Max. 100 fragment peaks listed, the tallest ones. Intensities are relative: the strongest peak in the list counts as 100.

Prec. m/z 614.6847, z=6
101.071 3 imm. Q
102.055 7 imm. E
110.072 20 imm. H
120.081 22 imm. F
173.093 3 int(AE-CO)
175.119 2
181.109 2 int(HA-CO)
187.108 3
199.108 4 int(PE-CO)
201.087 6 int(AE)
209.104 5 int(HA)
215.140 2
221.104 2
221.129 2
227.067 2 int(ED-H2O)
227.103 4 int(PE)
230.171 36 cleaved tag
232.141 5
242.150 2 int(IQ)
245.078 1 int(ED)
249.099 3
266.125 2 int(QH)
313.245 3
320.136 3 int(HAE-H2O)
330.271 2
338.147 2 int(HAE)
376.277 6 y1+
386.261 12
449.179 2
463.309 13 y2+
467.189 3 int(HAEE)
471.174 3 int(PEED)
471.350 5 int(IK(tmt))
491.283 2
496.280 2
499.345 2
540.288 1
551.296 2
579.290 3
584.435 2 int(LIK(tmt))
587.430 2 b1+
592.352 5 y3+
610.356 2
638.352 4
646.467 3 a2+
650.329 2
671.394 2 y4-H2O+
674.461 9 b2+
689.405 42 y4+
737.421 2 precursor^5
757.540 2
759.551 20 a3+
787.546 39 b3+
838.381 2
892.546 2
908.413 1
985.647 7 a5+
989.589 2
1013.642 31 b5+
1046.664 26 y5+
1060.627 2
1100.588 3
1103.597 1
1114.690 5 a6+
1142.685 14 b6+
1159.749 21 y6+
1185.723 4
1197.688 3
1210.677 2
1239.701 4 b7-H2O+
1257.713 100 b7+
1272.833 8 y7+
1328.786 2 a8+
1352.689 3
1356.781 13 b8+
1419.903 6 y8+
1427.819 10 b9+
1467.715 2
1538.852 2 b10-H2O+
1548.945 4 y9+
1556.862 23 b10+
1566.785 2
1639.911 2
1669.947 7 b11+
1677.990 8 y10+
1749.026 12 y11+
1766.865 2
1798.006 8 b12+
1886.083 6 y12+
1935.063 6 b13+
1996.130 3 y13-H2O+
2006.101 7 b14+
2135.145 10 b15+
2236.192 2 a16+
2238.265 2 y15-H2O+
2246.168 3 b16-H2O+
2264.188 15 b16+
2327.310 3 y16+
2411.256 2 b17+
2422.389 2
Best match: (tmt)-K(tmt)SLPEEDVAEIQHAEEFLIK(tmt)PESK(tmt) - 99%
PTMs: a TMT 6/10/11-plex tag on the N-terminus, a TMT 6/10/11-plex tag on K1, a TMT 6/10/11-plex tag on K20 and a TMT 6/10/11-plex tag on K24; Formula: C155[13C]16H276N34[15N]4O50; Calculated monoisotopic mass: 3682.0641 Da; Mass error: +0.1 ppm; Cleavages seen: 22 of 23; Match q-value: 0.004; Protein: H/ACA ribonucleoprotein complex subunit DKC1 (DKC1, O60832); Residues: 20-43; Organism: Homo sapiens; Measured neutral mass: 3682.065 Da; Residues the ladder does not order: P4-E5

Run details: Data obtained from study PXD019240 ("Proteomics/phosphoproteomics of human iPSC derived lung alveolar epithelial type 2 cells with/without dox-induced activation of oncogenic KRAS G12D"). The biological material was derived from Homo sapiens. Conditions of this sample: strain: iPSC line with NKX2-1 GFP and SFTPC tdTomato reporters; material: iPSC-derived alveolar epithelial type 2 cells; genotype: doxycycline-inducible KRAS G12D in AAVS1; extract: whole proteome; tmt mix: doxycycline vs vehicle. Enzymatic digestion was performed using trypsin. Acquired on Q Exactive HF-X. Where isotope peaks gave a fragment's charge, it was converted to its singly charged m/z.